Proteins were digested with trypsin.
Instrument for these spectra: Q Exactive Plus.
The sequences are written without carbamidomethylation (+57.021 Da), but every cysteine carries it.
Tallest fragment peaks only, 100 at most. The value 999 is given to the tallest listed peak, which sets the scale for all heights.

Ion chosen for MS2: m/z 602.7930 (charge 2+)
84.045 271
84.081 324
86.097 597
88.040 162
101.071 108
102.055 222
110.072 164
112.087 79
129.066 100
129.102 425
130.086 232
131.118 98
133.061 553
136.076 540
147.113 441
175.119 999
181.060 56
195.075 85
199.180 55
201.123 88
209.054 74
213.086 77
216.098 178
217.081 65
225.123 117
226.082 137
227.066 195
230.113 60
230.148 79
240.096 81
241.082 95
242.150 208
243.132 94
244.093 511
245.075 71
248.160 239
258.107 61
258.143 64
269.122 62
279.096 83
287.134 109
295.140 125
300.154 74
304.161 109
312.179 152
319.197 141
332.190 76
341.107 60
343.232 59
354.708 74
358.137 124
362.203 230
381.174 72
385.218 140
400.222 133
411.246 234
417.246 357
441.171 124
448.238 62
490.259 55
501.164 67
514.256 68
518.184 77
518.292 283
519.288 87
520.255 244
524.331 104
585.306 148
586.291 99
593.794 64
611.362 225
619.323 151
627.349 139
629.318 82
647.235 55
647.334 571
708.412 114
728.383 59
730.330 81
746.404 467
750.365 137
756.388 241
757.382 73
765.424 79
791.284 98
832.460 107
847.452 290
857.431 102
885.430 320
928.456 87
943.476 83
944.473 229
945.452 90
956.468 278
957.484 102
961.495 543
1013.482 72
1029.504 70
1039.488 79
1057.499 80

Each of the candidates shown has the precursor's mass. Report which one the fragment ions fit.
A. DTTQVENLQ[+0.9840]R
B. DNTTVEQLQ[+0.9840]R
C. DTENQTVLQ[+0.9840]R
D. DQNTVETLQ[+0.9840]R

Answer: D
Matched b and y ions: 4 for A, 3 for B, 4 for C and 10 for D.

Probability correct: 0.99
Fragment annotation: 175.119 -> y1; 304.161 -> y2; 417.246 -> y3; 518.292 -> y4; 647.334 -> y5; 746.404 -> y6; 847.452 -> y7; 961.495 -> y8; 244.093 -> b2; 358.137 -> b3; 287.134 -> y2-NH3; 400.222 -> y3-NH3; 943.476 -> y8-H2O; 944.473 -> y8-NH3; 226.082 -> b2-H2O; 227.066 -> b2-NH3; 341.107 -> b3-NH3; 441.171 -> b4-H2O; 88.040 -> a1; 216.098 -> a2; 593.794 -> parent-H2O 2+; 84.045 -> imm(E-H2O); 86.097 -> imm(L/I); 101.071 -> imm(Q); 102.055 -> imm(E); 112.087 -> imm(R-NH3)